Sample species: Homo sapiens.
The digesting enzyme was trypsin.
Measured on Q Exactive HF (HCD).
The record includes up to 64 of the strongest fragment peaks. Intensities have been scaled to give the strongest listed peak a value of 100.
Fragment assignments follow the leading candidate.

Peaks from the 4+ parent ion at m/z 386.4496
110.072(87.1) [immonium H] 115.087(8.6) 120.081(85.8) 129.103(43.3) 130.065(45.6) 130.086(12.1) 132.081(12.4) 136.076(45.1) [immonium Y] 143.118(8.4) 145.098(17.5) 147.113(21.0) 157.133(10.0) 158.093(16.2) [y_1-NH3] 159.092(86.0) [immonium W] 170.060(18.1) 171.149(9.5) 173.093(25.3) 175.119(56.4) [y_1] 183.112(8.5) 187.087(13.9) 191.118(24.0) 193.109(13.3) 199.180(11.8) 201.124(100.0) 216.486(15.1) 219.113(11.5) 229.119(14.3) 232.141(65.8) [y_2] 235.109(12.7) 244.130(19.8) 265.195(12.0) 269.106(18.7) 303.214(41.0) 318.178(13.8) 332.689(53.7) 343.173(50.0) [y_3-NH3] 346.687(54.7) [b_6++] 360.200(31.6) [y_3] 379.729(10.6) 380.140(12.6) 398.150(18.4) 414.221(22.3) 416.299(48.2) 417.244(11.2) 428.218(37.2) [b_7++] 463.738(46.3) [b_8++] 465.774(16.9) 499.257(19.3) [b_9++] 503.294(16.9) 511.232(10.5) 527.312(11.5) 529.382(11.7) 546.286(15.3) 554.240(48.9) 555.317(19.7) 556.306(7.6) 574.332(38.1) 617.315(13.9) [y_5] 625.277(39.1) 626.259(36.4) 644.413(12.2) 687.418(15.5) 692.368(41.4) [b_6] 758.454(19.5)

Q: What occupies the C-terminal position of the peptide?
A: It is arginine (R).

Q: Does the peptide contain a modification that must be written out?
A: No modification to report.

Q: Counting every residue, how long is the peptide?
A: It contains 13 residues.

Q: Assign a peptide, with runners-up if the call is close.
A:
1) GMRPLHYAAWQGR | almost certain
Likely co-fragmented peptide: DITAALAAERK (3+, m/z 386.89): y_1 147.11, b_2 229.12, y_2 303.21, y_4 503.29, y_5 574.33, y_6 687.42, y_7 758.45